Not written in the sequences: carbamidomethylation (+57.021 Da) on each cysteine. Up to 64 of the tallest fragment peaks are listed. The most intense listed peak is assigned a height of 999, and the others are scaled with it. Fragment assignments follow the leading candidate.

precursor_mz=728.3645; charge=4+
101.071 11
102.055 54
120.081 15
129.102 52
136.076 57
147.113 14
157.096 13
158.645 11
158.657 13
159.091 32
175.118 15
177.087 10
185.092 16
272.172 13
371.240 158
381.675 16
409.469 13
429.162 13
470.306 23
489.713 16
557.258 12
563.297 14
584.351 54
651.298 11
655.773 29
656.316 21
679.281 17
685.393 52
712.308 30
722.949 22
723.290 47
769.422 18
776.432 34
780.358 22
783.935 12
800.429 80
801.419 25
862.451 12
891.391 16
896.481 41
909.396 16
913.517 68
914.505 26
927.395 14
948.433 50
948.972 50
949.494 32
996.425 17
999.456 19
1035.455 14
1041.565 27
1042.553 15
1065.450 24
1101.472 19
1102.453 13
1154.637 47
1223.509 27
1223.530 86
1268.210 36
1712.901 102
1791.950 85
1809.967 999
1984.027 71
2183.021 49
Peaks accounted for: 101.071 is Imm-Q | 102.055 is a1 | 120.081 is Imm-F | 136.076 is Imm-Y | 157.096 is internal SP-CO | 175.118 is y1 | 185.092 is internal SP | 371.240 is y3 | 429.162 is internal PSED | 470.306 is y4 | 557.258 is internal PSEDK | 584.351 is y5 | 685.393 is y6 | 780.358 is b6-H2O | 800.429 is y7 | 896.481 is y8-NH3 | 909.396 is b7-H2O | 913.517 is y8 | 927.395 is b7 | 996.425 is b8-H2O | 999.456 is b17^2+ | 1041.565 is y9 | 1101.472 is b9 | 1154.637 is y10 | 1712.901 is y15 | 1791.950 is y16-H2O | 1809.967 is y16 | 1984.027 is y18
First choice: EFKEYTESSPSEDKVIQLDTNVPVR
Probability: 0.99
Calculated monoisotopic mass: 2909.4294 Da
Precursor mass error: -0.2 ppm
Matched intensity: 70%
Bond coverage: 12 of 24
Protein: Intermembrane lipid transfer protein VPS13A (VPS13A, Q96RL7)
Neutral mass: 2909.429 Da

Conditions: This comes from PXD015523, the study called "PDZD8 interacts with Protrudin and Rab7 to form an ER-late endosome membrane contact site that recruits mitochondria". The sample analysed here came from Homo sapiens. Sample conditions: strain: HCT116; material: cells; treatment: DSP crosslinking; extract: immunoprecipitation, on-bead tryptic digest. Protease for the digest: trypsin. The peptides were measured on Q Exactive Plus. Processing: isotope clusters collapsed and converted to charge 1; other peaks left as measured.